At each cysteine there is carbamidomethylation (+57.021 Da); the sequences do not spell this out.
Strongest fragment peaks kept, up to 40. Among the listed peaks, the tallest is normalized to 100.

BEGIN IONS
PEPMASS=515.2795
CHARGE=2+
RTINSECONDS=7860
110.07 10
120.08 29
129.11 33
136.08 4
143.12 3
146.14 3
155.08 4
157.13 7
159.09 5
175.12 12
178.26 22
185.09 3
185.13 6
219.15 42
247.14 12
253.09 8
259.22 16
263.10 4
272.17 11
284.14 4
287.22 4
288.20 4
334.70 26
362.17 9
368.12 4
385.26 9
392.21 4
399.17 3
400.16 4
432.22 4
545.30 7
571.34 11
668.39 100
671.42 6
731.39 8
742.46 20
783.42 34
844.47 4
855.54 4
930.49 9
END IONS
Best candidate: VFDPWLPR
Probability correct: 99%
Elemental formula: C51H72N12O11
Monoisotopic mass: 1028.5444 Da
Precursor error: +0.1 ppm
Intensity explained: 63%
Bond coverage: 7 of 7
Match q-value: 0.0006
Protein match: Probable phosphoglycerate oxidoreductase protein (RHE_PB00144, Q2K273)
Taxon: Rhizobium etli
Neutral mass: 1028.544 Da
Stretches of unproven order: none
What each peak is: 175.12 -> y1; 272.17 -> y2; 385.26 -> y3; 571.34 -> y4; 668.39 -> y5; 334.70 -> y5 2+; 783.42 -> y6; 392.21 -> y6 2+; 930.49 -> y7; 247.14 -> b2; 362.17 -> b3; 219.15 -> a2; 263.10 -> internal FD; 284.14 -> internal PW; 399.17 -> internal DPW; 120.08 -> F immonium; 159.09 -> W immonium

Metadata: Material from Rhizobium etli CFN 42 was analysed. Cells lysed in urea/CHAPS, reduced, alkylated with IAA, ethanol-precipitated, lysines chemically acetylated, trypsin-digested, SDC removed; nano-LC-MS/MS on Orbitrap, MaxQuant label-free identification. The sample: strain: CFN42; material: free-living cells; setting: free-living culture; time: 6 h growth; medium: minimal medium with ammonium chloride and succinate. Protein digestion was performed with trypsin. Data were collected with HCD fragmentation on LTQ.